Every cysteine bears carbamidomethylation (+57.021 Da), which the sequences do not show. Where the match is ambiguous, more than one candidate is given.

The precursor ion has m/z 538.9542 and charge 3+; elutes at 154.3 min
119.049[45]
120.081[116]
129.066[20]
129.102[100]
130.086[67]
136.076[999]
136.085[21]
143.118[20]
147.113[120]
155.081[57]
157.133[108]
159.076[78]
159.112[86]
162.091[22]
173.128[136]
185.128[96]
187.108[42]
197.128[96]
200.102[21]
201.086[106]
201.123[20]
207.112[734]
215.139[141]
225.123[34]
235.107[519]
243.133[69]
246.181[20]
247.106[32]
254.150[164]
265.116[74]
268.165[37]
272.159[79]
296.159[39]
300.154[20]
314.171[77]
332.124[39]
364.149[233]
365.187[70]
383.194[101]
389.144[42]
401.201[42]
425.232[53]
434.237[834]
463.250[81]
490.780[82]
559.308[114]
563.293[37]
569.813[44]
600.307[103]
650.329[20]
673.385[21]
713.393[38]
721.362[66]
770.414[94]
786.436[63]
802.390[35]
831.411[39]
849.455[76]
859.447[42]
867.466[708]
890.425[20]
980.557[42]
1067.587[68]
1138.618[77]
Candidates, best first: {"YAEIASLPGLHSASAK": "99%"}
Share of listed intensity explained: 81%; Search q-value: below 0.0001; Protein: Pre-mRNA-processing factor 19 (TRIADDRAFT_64168, B3S516); Location: 203-218
Ions assigned:
Imm-Y 136.08
y9++ 434.24
a2+ 207.11
y9+ 867.47
b2+ 235.11
b3+ 364.15
internal-IAS-H2O 254.15
internal-EI-CO 215.14
y1+ 147.11
internal-IA-CO 157.13
internal-AE 201.09
y6+ 600.31
y1-H2O+ 129.10
internal-IA 185.13
y8+ 770.41
y10++ 490.78
y5+ 463.25
internal-IAS 272.16
internal-AS 159.08
internal-AEI 314.17
y12+ 1138.62
y9-H2O+ 849.46
internal-EI 243.13
y11+ 1067.59
y1-NH3+ 130.09
internal-PG 155.08
y9-H2O++ 425.23
y12++ 569.81
y10+ 980.56
internal-EIAS 401.20
internal-AEI-H2O 296.16
y7+ 713.39
internal-LPG 268.17
internal-PGLHSA 563.29
internal-EI-H2O 225.12
y2-NH3+ 201.12

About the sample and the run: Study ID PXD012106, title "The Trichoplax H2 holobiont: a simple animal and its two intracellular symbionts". The biological source of the sample is Trichoplax sp. H2. The sample: material: whole animals. Digested with trypsin. Peptides were fragmented with HCD and the spectra were recorded on Q Exactive.